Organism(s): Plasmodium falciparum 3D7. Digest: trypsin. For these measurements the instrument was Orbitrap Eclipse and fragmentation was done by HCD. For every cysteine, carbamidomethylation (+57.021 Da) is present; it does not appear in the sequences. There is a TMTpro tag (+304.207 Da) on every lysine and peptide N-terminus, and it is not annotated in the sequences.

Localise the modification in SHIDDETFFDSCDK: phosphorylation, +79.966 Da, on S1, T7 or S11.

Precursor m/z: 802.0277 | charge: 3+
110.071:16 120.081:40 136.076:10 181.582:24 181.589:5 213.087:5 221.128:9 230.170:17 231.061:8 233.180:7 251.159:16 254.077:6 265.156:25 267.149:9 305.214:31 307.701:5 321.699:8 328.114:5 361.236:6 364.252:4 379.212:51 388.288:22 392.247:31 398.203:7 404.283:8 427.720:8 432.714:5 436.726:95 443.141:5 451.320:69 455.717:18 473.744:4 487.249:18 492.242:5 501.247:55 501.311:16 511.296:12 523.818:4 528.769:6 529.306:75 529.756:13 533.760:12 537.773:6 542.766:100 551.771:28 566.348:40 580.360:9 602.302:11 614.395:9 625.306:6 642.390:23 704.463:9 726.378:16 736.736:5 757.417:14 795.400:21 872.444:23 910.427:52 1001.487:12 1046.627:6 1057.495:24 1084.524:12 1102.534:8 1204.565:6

The observation of b7²⁺ at 551.771, b8²⁺ at 625.306 and b7 at 1102.534 is consistent with S11 and inconsistent with T7. The assignment to S11 agrees with b5²⁺ at 436.726, b6²⁺ at 501.247 and b2 at 529.306, while the assignment to S1 does not. The modification resides on S11; written in full, SHIDDETFFDS[Phospho]CDK.

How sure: 0.99
Ion assignments:
110.071,imm. H
120.081,imm. F
231.061,internal DD
265.156,b2²⁺
305.214,tag ion
321.699,b3²⁺
364.252,a1
379.212,b4²⁺
392.247,b1
398.203,y4-H3PO4²⁺
427.720,b5-H2O²⁺
436.726,b5²⁺
451.320,y1
455.717,y5-H3PO4²⁺
492.242,b6-H2O²⁺
501.247,b6²⁺
501.311,a2
511.296,b2-H2O
529.306,b2
542.766,b7-H2O²⁺
551.771,b7²⁺
566.348,y2
614.395,a3
625.306,b8²⁺
642.390,b3
726.378,y3
757.417,b4
795.400,y4-H3PO4
872.444,b5
910.427,y5-H3PO4
1001.487,b6
1057.495,y6-H3PO4
1084.524,b7-H2O
1102.534,b7
1204.565,y7-H3PO4